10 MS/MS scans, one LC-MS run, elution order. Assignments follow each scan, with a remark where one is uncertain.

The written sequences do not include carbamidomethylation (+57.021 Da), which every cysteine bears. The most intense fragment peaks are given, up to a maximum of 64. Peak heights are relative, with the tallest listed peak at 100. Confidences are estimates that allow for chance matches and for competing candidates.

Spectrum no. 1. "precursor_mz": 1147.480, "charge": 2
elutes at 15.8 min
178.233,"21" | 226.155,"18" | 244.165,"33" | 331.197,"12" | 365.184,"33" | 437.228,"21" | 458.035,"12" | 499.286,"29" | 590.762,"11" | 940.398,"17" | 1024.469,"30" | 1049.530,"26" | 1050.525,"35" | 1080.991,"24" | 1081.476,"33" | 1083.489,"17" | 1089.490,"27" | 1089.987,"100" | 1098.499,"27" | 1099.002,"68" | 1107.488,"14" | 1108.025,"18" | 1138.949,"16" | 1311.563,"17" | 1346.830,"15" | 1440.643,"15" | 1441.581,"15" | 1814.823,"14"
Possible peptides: {"WLHSGRGDDASEEGQNGS[Phospho]SPK": 0.55, "WLHSGRGDDASEEGQNGSS[Phospho]PK": 0.30, "WLHSGRGDDAS[Phospho]EEGQNGSSPK": 0.05}
Ion assignments (top candidate):
ion	m/z
y2	244.17
y3	331.20
b3	437.23
b12	1311.56
y2-H2O	226.16

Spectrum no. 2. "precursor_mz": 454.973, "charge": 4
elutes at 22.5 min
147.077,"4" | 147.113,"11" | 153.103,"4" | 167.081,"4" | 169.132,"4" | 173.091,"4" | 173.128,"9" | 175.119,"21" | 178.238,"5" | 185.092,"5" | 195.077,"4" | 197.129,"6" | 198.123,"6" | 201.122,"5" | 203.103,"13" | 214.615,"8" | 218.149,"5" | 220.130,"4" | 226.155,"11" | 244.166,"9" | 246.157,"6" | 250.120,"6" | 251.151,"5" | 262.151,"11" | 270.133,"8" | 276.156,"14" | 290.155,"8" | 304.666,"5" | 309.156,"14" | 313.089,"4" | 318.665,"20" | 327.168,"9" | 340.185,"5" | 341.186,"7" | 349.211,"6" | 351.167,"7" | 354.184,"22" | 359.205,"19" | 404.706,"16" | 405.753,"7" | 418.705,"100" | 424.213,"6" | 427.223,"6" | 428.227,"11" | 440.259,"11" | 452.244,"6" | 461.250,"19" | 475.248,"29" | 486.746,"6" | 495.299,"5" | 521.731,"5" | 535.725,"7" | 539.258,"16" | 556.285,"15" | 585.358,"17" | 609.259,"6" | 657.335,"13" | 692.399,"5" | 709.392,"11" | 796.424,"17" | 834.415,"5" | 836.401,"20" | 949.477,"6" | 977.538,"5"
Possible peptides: {"ARVDHGAEIITQS[Phospho]PSR": 0.98}
Calculated mass: 1815.8629 Da
Cleavages seen: 8 of 15
Ion assignments:
ion	m/z
y1	175.12
y2	262.15
y3	359.21
b5++	290.16
b6++	318.67
b7++	354.18
b8	836.40
b8++	418.71
b9	949.48
b9++	475.25
y4-H3PO4	428.23
y4-H3PO4++	214.62
y5-H3PO4	556.29
y6-H3PO4	657.34
int. PS-H2O	167.08
int. PS	185.09

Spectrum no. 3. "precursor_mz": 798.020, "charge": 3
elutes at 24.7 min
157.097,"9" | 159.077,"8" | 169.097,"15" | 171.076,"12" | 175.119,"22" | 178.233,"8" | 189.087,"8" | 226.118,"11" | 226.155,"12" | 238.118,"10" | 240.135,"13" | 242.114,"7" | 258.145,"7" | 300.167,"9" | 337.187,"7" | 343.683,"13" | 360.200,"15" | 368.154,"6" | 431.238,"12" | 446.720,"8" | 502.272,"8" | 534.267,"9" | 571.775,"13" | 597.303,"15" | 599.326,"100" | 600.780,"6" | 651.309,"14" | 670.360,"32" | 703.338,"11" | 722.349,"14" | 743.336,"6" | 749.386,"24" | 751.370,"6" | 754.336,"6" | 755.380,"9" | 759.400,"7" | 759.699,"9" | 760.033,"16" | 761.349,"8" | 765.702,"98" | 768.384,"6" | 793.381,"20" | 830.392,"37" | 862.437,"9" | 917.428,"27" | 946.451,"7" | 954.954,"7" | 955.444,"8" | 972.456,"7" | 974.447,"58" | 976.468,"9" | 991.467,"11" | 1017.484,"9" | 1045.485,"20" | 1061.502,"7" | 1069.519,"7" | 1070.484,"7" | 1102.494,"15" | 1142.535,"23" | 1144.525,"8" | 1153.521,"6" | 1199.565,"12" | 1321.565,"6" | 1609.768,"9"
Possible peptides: {"STAGS[Phospho]PPAAAGSGTGPAGSCAPAAGAGR": 0.75, "S[Phospho]TAGSPPAAAGSGTGPAGSCAPAAGAGR": 0.10, "ST[Phospho]AGSPPAAAGSGTGPAGSCAPAAGAGR": 0.05}
Ion assignments (top candidate):
ion	m/z
y1	175.12
y4	360.20
y5	431.24
y6	502.27
y7	599.33
y7++	300.17
y8	670.36
y9	830.39
y10	917.43
y11	974.45
y12	1045.49
y13	1142.54
y13++	571.78
y14	1199.57
y23++	954.95
y26++	1102.49
b2	189.09
y23-NH3++	946.45
b2-H2O	171.08
b3-H2O	242.11
b8-H3PO4	651.31
b9-H3PO4	722.35
b10-H3PO4	793.38
int. GT	159.08
int. PA	169.10
int. GPA	226.12
int. PAA	240.14
int. PPAA	337.19

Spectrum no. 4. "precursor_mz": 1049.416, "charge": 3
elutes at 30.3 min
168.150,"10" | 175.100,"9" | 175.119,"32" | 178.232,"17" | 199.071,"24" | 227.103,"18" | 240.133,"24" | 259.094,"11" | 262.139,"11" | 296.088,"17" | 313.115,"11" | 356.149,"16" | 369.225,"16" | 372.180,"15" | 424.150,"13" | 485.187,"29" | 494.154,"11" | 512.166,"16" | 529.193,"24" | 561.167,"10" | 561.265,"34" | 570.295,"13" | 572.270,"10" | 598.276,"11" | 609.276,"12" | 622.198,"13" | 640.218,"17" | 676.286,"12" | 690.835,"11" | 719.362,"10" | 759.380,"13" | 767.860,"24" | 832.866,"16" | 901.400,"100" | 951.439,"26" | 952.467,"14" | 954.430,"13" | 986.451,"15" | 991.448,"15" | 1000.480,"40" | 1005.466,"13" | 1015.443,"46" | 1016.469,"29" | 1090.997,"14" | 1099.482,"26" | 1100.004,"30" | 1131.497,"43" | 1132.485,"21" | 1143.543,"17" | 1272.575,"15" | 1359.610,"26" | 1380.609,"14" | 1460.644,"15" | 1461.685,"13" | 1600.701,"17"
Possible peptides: {"ES[Phospho]ESDQEPEEEIGM[Oxidation]TSEKNPQDEQER": 0.55, "ESES[Phospho]DQEPEEEIGM[Oxidation]TSEKNPQDEQER": 0.35}
Ion assignments (top candidate):
ion	m/z
y1	175.12
y4	561.27
y5	676.29
y7	901.40
y8	1015.44
y9	1143.54
y9++	572.27
y10	1272.58
y11	1359.61
y12	1460.64
y14++	832.87
y19++	1131.50
b2-H3PO4	199.07
int. EPEE	485.19
int. PEEEI	598.28

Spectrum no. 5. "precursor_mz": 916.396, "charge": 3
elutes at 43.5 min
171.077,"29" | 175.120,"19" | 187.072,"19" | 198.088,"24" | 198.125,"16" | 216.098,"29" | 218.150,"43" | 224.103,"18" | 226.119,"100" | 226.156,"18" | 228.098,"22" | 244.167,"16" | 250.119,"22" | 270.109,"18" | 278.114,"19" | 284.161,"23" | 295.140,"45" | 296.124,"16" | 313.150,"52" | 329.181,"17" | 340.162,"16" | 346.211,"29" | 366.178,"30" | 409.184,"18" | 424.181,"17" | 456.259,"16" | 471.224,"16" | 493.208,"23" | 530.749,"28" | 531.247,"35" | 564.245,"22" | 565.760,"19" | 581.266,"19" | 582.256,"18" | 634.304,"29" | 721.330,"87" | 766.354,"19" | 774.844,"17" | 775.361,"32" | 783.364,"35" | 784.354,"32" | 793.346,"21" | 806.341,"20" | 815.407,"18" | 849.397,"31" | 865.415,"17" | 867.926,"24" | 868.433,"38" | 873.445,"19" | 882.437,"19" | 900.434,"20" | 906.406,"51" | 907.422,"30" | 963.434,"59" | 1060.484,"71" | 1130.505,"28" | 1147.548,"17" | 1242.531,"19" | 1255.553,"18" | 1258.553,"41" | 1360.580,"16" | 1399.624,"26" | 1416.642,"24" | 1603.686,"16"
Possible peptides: {"QSPQSASLTFGEGTES[Phospho]PGGQSCQQAK": 0.85, "QSPQSASLTFGEGT[Phospho]ESPGGQSCQQAK": 0.05}
Calculated mass: 2746.1542 Da
Cleavages seen: 11 of 25
Ion assignments (top candidate):
ion	m/z
y2	218.15
y3	346.21
y5	634.30
y6	721.33
y7	849.40
y8	906.41
y9	963.43
y10	1060.48
y10++	530.75
b2	216.10
b3	313.15
b9	900.43
y3-NH3	329.18
y4-H2O	456.26
y12-H3PO4	1258.55
y14-H3PO4	1416.64
b2-H2O	198.09
b3-H2O	295.14
b3-NH3	296.12
b4-NH3	424.18
b6-H2O	581.27
b6-NH3	582.26
b9-H2O	882.44
int. GE	187.07
int. PQ-CO	198.13
int. PQ	226.12
int. PGGQ	340.16
y10++ iso1	531.25

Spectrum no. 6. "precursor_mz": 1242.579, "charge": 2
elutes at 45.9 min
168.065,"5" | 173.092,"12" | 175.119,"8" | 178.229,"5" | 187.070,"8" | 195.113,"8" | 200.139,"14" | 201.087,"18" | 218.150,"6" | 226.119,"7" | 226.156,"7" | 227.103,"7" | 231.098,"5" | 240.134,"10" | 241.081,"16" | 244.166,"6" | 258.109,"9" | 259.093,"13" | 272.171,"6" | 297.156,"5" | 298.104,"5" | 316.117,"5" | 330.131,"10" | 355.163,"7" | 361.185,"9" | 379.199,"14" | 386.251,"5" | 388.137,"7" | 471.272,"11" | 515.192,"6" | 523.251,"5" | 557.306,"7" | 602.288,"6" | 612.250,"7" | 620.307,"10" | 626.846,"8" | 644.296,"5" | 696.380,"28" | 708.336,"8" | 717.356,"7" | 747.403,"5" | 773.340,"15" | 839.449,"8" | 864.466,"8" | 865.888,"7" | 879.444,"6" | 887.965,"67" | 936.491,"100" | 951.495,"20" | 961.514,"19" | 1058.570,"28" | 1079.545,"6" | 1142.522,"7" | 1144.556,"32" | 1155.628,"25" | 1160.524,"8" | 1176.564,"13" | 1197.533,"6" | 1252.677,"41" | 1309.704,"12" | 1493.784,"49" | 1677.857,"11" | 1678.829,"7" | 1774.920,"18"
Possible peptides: {"[Acetyl]-MNSGT[Phospho]PPPSPSGPPPPPAPQPQAR": 0.75, "[Acetyl]-MNS[Phospho]GTPPPSPSGPPPPPAPQPQAR": 0.25}
Ion assignments (top candidate):
ion	m/z
y1	175.12
y4	471.27
y6	696.38
y8	864.47
y9	961.51
y10	1058.57
y11	1155.63
y12	1252.68
y12++	626.85
y13	1309.70
y15	1493.78
y15++	747.40
y17	1677.86
y17++	839.45
y18	1774.92
y18++	887.97
y19++	936.49
y18-NH3++	879.44
b5-H3PO4	515.19
b6-H3PO4	612.25
int. PP	195.11
int. PQ	226.12
int. APQ	297.16
int. PPPS	379.20
int. PPSPSG	523.25
int. PPPPPA	557.31

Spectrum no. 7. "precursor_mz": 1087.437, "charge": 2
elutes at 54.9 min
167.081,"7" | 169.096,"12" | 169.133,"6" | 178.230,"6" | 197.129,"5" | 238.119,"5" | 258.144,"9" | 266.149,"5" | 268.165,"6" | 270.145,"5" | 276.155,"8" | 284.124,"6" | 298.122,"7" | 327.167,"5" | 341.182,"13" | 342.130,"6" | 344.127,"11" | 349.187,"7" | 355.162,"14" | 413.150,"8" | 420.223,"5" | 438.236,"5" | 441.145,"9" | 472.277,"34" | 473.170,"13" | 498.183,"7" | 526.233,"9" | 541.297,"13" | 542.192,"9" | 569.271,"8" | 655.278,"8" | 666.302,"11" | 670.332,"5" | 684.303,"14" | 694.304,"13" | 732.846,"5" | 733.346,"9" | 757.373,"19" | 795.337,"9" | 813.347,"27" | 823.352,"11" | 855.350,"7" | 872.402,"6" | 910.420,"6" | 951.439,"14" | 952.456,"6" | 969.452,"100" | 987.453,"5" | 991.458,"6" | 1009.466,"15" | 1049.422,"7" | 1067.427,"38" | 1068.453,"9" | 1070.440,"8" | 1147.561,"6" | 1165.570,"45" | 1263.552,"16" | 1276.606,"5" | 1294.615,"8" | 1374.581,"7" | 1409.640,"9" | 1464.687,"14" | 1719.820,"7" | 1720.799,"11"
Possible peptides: {"ASLS[Phospho]PMDEPVPDSES[Phospho]PVEK": 0.90, "AS[Phospho]LSPMDEPVPDSES[Phospho]PVEK": 0.05}
Calculated mass: 2172.8575 Da
Cleavages seen: 5 of 18
Ion assignments (top candidate):
ion	m/z
y2	276.16
y4	472.28
y7	855.35
y9	1067.43
y11	1263.55
y2-H2O	258.14
y5-H3PO4	541.30
y7-H3PO4	757.37
y8-H3PO4	872.40
y9-H3PO4	969.45
y9-H2O	1049.42
y11-H3PO4	1165.57
y12-H3PO4	1294.62
y12-H2O	1374.58
y13-H3PO4	1409.64
b4-H3PO4	341.18
b5-H3PO4	438.24
b6-H3PO4	569.27
b7-H3PO4	684.30
b8-H3PO4	813.35
b10-H3PO4	1009.47
int. PV-CO	169.13
int. PV	197.13
int. DEP	342.13
int. PMD	344.13
int. PMDE	473.17

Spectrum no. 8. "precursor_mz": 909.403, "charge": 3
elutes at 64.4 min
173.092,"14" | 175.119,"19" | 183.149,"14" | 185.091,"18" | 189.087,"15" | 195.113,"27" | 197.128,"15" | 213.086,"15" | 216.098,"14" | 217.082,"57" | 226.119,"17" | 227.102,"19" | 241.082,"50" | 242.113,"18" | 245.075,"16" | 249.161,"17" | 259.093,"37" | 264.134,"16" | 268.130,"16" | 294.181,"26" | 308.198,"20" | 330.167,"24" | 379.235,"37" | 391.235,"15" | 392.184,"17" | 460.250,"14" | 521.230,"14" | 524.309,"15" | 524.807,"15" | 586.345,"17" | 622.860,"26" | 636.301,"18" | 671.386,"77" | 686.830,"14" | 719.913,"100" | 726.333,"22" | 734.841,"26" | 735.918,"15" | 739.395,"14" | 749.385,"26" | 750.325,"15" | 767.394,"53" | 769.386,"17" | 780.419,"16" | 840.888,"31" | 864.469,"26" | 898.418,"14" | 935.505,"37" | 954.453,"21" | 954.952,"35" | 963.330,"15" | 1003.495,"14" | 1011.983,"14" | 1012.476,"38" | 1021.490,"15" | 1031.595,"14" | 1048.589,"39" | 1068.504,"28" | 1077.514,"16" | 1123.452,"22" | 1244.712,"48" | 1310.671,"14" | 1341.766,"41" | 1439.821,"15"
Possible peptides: {"SELYLDLNPDQS[Phospho]PTEQDDRTPGR": 0.90}
Calculated mass: 2725.1868 Da
Cleavages seen: 5 of 22
Ion assignments:
ion	m/z
y1	175.12
y5	586.35
y11++	636.30
b2	217.08
b3	330.17
y13-H3PO4++	734.84
y15-H3PO4++	840.89
y17-H3PO4++	954.45
y19-H3PO4++	1068.50
a2	189.09
y17-H3PO4++ iso1	954.95

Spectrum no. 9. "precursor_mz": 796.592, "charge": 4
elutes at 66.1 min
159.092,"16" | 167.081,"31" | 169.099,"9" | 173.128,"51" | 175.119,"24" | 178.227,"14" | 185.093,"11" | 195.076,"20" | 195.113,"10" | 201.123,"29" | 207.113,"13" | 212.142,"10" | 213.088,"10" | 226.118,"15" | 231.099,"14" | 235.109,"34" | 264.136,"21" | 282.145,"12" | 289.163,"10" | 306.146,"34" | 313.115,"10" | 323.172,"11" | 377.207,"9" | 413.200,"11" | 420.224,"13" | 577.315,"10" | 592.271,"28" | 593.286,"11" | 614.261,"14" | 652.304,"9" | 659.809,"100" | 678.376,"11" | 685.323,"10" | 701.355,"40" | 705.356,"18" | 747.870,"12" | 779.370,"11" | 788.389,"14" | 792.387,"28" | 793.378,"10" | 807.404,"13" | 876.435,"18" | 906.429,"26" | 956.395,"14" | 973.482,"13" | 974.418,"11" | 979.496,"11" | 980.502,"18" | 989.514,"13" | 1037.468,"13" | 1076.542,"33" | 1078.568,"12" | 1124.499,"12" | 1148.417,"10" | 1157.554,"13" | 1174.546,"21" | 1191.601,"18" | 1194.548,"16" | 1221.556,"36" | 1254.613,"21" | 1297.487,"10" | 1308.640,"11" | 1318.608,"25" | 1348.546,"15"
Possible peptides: {"SLTEMSSDFGHSS[Phospho]PPPQPPSMNSLSSENR": 0.35, "SLTEMS[Phospho]SDFGHSSPPPQPPSMNSLSSENR": 0.15, "SLTEMSS[Phospho]DFGHSSPPPQPPSMNSLSSENR": 0.10, "SLT[Phospho]EMSSDFGHSSPPPQPPSMNSLSSENR": 0.10}
Ion assignments (top candidate):
ion	m/z
y1	175.12
y2	289.16
y5	592.27
y6	705.36
y7	792.39
y8	906.43
y9	1037.47
y10	1124.50
y11	1221.56
y12	1318.61
y12++	659.81
b2	201.12
b4-H2O	413.20
b13-H3PO4	1348.55
a2	173.13
int. PPS-H2O	264.14
int. PPS	282.15
int. PPQ	323.17
int. PPPQ	420.22
int. PPSMNS	614.26

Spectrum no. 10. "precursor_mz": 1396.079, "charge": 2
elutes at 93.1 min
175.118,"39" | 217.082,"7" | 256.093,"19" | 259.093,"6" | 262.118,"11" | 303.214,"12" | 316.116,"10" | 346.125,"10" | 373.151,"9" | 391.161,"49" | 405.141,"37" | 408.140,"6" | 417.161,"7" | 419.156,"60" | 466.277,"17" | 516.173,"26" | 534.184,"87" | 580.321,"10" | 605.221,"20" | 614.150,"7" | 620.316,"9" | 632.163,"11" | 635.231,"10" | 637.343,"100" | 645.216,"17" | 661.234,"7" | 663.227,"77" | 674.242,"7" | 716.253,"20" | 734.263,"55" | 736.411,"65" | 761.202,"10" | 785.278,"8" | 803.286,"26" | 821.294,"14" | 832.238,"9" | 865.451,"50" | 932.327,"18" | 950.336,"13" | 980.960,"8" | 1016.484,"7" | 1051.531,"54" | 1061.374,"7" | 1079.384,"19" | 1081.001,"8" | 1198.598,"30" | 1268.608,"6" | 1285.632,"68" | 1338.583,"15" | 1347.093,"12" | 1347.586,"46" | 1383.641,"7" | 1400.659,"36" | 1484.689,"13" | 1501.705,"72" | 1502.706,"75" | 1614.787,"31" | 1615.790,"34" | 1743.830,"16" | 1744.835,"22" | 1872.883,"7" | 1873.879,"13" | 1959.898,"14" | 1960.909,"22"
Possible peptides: {"[Acetyl]-SGS[Phospho]YDEASEEITDSFWEVGNYKR": 0.90, "[Acetyl]-S[Phospho]GSYDEASEEITDSFWEVGNYKR": 0.05}
Calculated mass: 2790.1334 Da
Cleavages seen: 18 of 22
Ion assignments (top candidate):
ion	m/z
y1	175.12
y2	303.21
y3	466.28
y4	580.32
y5	637.34
y6	736.41
y7	865.45
y8	1051.53
y9	1198.60
y10	1285.63
y11	1400.66
y12	1501.71
y13	1614.79
y14	1743.83
y15	1872.88
y16	1959.90
b5	632.16
b6	761.20
b7	832.24
y5-NH3	620.32
y10-NH3	1268.61
y11-NH3	1383.64
y12-NH3	1484.69
b3-H3PO4	256.09
b4-H3PO4	419.16
b5-H3PO4	534.18
b5-H2O	614.15
b6-H3PO4	663.23
b7-H3PO4	734.26
b8-H3PO4	821.29
b9-H3PO4	950.34
b10-H3PO4	1079.38
precursor-H3PO4++	1347.09
int. SE	217.08
int. EE	259.09
int. DEA	316.12
int. SEE	346.13
int. YDE	408.14
int. EASE	417.16
y12 iso1	1502.71
y13 iso1	1615.79
y14 iso1	1744.84
y15 iso1	1873.88
y16 iso1	1960.91

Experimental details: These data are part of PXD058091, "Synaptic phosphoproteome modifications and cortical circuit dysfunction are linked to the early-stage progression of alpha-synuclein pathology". Source species: Mus musculus. Conditions of this sample: strain: C57; material: sensorimotor cortex homogenate; treatment: monomeric alpha-synuclein (control); time: 3 months post-injection; extract: phosphopeptide enrichment (PolyMAC). The protease used was trypsin. Instrument: Orbitrap Fusion Lumos (fragmentation by HCD).